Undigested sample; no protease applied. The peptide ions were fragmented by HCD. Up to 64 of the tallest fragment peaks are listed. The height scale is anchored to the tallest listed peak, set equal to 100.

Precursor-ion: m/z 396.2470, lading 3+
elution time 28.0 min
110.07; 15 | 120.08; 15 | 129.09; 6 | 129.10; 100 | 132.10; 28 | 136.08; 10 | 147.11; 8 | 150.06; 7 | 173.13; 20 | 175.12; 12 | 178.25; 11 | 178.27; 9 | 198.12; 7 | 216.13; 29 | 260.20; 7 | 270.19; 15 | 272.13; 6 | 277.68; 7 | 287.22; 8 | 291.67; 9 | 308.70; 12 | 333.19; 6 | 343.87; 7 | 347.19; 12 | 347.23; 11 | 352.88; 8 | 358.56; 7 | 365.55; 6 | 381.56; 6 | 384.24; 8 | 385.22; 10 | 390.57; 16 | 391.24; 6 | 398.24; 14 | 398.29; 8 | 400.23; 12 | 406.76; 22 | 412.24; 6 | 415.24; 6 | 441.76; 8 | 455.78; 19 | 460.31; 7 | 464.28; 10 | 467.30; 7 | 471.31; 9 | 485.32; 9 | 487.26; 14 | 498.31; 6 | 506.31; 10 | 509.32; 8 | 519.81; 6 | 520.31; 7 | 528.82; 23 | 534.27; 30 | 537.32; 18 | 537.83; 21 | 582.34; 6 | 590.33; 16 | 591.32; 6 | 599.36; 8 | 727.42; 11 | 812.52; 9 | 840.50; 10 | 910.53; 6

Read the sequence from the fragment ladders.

Precursor at m/z 396.2470 and 3+, hence neutral mass 1185.719 Da.

y series, read from the C-terminus, starting from water plus a proton (19.018):
y1 132.10: +113.08 = L/I
y2 260.20: +128.10 = K
y3 347.23: +87.03 = S
y4 460.31: +113.08 = L/I
Remaining mass between the last y ion and MH+: 726.42 = a gap that this step does not resolve

Take a proton (1.007) as the start and read the b series from the N-terminus:
b2 270.19: +269.18 = a gap consistent with L/I + R
b3 398.29: +128.10 = K
b4 485.32: +87.03 = S
b5 599.36: +114.04 = N
b6 727.42: +128.06 = Q
b7 840.50: +113.08 = L/I
From the last b ion to the whole peptide (MH+, less water): 328.22 = a gap that this step does not resolve

Partial sequence: [gap 269.18]KSNQLSKL. Leu and Ile weigh the same, so both are written L.

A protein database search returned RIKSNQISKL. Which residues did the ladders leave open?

269.18 = RI (calculated 269.185)
Its calculated mass is 1185.719 Da, and the precursor gives 1185.719.

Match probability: 99%
Peak assignments: 132.10 is y(1) | 260.20 is y(2) | 347.23 is y(3) | 460.31 is y(4) | 270.19 is b(2) | 398.29 is b(3) | 485.32 is b(4) | 599.36 is b(5) | 727.42 is b(6) | 840.50 is b(7) | 464.28 is b(8)^2 | 582.34 is b(5)-NH3 | 291.67 is b(5)-NH3^2 | 412.24 is b(7)-NH3^2 | 519.81 is b(9)-NH3^2 | 812.52 is a(7) | 390.57 is precursor-NH3^3